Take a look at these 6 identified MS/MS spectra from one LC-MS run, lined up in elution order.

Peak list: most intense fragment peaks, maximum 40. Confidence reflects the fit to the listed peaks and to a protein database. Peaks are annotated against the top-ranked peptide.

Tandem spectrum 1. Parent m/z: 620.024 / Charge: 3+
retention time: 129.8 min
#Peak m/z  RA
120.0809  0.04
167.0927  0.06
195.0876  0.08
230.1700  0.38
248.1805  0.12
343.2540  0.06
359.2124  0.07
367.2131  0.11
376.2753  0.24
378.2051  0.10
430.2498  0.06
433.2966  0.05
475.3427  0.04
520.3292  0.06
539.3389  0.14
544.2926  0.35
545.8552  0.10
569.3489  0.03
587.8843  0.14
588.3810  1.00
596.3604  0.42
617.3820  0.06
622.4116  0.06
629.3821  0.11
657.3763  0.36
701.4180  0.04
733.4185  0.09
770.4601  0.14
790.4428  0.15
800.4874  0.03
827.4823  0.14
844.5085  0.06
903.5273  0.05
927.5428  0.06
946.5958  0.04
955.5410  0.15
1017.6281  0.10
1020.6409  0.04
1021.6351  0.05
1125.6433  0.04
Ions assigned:
m/z 376.28: y1
m/z 539.34: y2
m/z 596.36: y3
m/z 733.42: y4
m/z 367.21: y4(2+)
m/z 790.44: y5
m/z 903.53: y6
m/z 359.21: b1
m/z 430.25: b2
m/z 544.29: b3
m/z 657.38: b4
m/z 770.46: b5
m/z 827.48: b6
m/z 955.54: b7
m/z 1125.64: b9
m/z 629.38: a4
m/z 927.54: a7
m/z 167.09: internal-GH-CO
m/z 195.09: internal-GH
m/z 230.17: intact tag
Suggested sequence: [TMT6plex]-EANILGQIGHGYK[TMT6plex]
How sure: 99%
Lower-ranked matches: none close

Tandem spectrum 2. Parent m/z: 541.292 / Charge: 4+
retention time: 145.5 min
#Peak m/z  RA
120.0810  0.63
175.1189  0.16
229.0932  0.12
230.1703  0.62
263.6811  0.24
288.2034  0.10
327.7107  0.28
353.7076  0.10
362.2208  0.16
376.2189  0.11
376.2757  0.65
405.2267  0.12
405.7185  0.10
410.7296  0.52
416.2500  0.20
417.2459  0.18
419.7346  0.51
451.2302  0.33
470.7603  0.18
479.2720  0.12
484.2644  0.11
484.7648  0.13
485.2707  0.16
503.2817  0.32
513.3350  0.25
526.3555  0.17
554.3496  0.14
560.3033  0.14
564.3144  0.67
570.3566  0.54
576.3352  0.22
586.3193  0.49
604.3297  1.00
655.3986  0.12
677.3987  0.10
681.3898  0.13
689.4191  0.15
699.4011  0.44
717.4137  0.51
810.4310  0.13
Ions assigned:
m/z 376.28: y1
m/z 513.34: y2
m/z 570.36: y3
m/z 699.40: y4
m/z 416.25: b1
m/z 503.28: b2
m/z 604.33: b3
m/z 717.41: b4
m/z 681.39: y4-H2O
m/z 810.43: y5-NH3
m/z 405.23: y5-H2O(2+)
m/z 405.72: y5-NH3(2+)
m/z 485.27: b2-H2O
m/z 586.32: b3-H2O
m/z 576.34: a3
m/z 689.42: a4
m/z 229.09: internal-NN
m/z 120.08: immonium F
m/z 230.17: intact tag
Suggested sequence: [TMT6plex]-WSTIIENNFQEGHK[TMT6plex] at M+1
How sure: 98%
Lower-ranked matches: none close

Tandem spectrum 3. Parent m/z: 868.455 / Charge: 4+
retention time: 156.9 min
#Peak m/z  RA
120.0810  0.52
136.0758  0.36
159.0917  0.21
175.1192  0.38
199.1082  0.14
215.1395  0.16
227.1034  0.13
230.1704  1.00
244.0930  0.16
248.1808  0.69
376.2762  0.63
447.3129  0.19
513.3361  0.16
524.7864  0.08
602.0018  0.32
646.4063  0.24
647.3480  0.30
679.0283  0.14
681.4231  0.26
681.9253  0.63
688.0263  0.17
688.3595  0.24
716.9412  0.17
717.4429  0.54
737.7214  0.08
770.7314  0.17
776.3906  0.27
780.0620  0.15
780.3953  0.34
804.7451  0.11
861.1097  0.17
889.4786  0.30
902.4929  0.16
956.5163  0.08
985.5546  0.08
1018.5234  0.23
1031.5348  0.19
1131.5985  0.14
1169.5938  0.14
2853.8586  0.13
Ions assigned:
m/z 175.12: y1
m/z 647.35: y6
m/z 776.39: y7
m/z 889.48: y8
m/z 1018.52: y9
m/z 1131.60: y10
m/z 524.79: b7(2+)
m/z 902.49: b11(2+)
m/z 602.00: b11(3+)
m/z 1031.53: b13(2+)
m/z 688.03: b13(3+)
m/z 1169.59: b15(2+)
m/z 780.06: b15(3+)
m/z 120.08: immonium F
m/z 159.09: immonium W
m/z 230.17: intact tag
m/z 688.36: b13(3+) iso1
m/z 780.40: b15(3+) iso1
Suggested sequence: [TMT6plex]-VFRDTAEPK[TMT6plex]WDEEFEIELEGSQSLR at M+2
How sure: 90%
Lower-ranked matches: none close

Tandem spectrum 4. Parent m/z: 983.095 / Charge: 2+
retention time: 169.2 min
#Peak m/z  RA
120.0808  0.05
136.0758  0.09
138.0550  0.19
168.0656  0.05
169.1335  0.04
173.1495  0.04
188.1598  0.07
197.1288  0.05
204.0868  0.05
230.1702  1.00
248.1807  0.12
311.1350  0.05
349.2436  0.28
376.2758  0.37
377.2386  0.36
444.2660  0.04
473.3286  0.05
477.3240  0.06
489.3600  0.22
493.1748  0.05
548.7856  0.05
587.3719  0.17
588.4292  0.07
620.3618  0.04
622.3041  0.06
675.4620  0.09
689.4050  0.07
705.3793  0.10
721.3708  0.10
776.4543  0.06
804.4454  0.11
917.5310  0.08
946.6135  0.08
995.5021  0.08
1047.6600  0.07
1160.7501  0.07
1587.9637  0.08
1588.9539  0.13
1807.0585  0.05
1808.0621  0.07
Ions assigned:
m/z 376.28: y1
m/z 489.36: y2
m/z 588.43: y3
m/z 675.46: y4
m/z 946.61: y7
m/z 1047.66: y8
m/z 1160.75: y9
m/z 1587.96: y14
m/z 377.24: b1
m/z 705.38: b5
m/z 804.45: b6
m/z 917.53: b7
m/z 349.24: a1
m/z 776.45: a6
m/z 120.08: immonium F
m/z 230.17: intact tag
m/z 1588.95: y14 iso1
Suggested sequence: [TMT6plex]-FPSGSVLTGTLSVLK[TMT6plex] at M+1
How sure: 99%
Lower-ranked matches: none close

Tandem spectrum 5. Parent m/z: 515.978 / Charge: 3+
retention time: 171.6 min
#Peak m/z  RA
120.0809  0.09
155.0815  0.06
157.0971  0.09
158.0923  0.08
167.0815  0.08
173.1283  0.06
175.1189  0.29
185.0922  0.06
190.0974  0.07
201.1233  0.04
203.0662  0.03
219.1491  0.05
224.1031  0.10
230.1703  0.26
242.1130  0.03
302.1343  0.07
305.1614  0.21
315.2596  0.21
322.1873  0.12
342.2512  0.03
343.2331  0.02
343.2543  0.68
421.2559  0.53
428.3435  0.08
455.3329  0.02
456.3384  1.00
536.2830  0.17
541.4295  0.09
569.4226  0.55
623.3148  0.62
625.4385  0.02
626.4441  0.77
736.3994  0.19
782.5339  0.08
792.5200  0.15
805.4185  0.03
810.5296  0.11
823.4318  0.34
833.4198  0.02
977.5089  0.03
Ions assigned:
m/z 175.12: y1
m/z 322.19: y2
m/z 421.26: y3
m/z 536.28: y4
m/z 623.31: y5
m/z 736.40: y6
m/z 823.43: y7
m/z 977.51: y9
m/z 343.25: b1
m/z 456.34: b2
m/z 569.42: b3
m/z 626.44: b4
m/z 810.53: b6
m/z 158.09: y1-NH3
m/z 305.16: y2-NH3
m/z 805.42: y7-H2O
m/z 792.52: b6-H2O
m/z 315.26: a1
m/z 428.34: a2
m/z 541.43: a3
m/z 782.53: a6
m/z 155.08: internal-GP
m/z 157.10: internal-PS-CO
m/z 167.08: internal-PS-H2O
m/z 173.13: internal-SI-CO
m/z 185.09: internal-PS
m/z 201.12: internal-SI
m/z 203.07: internal-SD
m/z 224.10: internal-GPS-H2O
m/z 242.11: internal-GPS
m/z 302.13: internal-SDV
m/z 120.08: immonium F
m/z 230.17: intact tag
Suggested sequence: [TMT6plex]-LLLGPSISDVFR
How sure: 99%
Lower-ranked matches: none close

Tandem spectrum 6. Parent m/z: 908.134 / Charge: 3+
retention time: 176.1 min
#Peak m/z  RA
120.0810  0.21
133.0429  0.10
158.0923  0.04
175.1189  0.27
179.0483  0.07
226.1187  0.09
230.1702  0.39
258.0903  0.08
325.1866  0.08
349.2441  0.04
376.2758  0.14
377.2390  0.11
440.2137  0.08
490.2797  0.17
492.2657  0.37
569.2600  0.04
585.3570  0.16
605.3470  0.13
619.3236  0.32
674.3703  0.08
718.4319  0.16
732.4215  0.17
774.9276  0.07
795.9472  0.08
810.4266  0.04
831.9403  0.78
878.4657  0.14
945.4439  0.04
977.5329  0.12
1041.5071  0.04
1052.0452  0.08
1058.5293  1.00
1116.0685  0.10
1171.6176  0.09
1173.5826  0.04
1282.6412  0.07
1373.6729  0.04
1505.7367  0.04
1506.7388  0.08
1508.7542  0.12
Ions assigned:
m/z 175.12: y1
m/z 490.28: y4
m/z 619.32: y5
m/z 1058.53: y9
m/z 1373.67: y12
m/z 377.24: b1
m/z 492.27: b2
m/z 605.35: b3
m/z 718.43: b4
m/z 878.47: b5
m/z 977.53: b6
m/z 674.37: b9(2+)
m/z 831.94: b12(2+)
m/z 1116.07: b17(2+)
m/z 158.09: y1-NH3
m/z 1041.51: y9-NH3
m/z 349.24: a1
m/z 325.19: internal-PVQ
m/z 440.21: internal-DPVQ
m/z 569.26: internal-PVQDE
m/z 120.08: immonium F
m/z 133.04: immonium C(cam)
m/z 230.17: intact tag
Suggested sequence: [TMT6plex]-FDILC[Carbamidomethyl]VVRDTVDPVQDEMLAR at M+2
How sure: 90%
Lower-ranked matches: none close

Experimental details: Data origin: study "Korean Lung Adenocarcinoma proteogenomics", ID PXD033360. The sample was sourced from Homo sapiens. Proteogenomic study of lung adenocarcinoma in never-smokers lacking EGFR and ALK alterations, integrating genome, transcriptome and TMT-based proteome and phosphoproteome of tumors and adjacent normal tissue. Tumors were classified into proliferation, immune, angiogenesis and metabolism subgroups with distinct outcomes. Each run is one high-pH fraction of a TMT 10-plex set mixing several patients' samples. Sample details: material: lung tissue; clinical group: never-smoker lung adenocarcinoma without EGFR or ALK alteration; extract: tryptic peptides, high-pH reversed-phase fraction, global proteome; fraction: 6. Proteins were cut into peptides with trypsin. Mass spectrometer Q Exactive, fragmentation HCD.